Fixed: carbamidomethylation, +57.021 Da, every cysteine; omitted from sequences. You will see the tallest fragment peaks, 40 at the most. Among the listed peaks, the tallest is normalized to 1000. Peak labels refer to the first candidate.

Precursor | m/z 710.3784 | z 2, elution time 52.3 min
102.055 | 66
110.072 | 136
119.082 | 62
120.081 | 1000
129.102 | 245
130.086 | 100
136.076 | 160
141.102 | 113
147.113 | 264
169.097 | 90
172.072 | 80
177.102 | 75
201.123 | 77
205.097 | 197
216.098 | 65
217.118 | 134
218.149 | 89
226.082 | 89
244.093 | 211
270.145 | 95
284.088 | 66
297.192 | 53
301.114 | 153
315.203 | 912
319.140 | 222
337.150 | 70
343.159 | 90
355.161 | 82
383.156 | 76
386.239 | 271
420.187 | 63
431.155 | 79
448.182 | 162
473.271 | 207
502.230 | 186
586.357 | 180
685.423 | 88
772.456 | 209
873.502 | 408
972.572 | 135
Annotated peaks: 147.11 y1, 218.15 y2, 315.20 y3, 386.24 y4, 473.27 y5, 586.36 y6, 685.42 y7, 772.46 y8, 873.50 y9, 972.57 y10, 205.10 b2, 319.14 b3, 448.18 b4, 129.10 y1-H2O, 130.09 y1-NH3, 201.12 y2-NH3, 297.19 y3-H2O, 431.16 b4-NH3, 177.10 a2, 420.19 a4, 141.10 int AP-CO, 169.10 int AP, 172.07 int GN, 216.10 int NE-CO, 226.08 int NE-H2O, 244.09 int NE, 301.11 int GNE, 343.16 int NEV, 102.06 immonium E, 120.08 immonium F
Sequence: FGNEVTSVLSAPAK
Assignment confidence: 99%
Competing matches: none close
Elemental formula: C63H102N16O21
Precursor mass error: +1.2 ppm
Bonds covered: 12 of 13
Order not shown by the fragments: F1-G2

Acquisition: Species: Equus caballus. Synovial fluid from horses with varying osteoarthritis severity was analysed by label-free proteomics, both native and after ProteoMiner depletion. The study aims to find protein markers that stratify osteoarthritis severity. Experimental condition: material: synovial fluid; extract: ProteoMiner depleted. Protease for the digest: trypsin. Spectrometer: Q Exactive.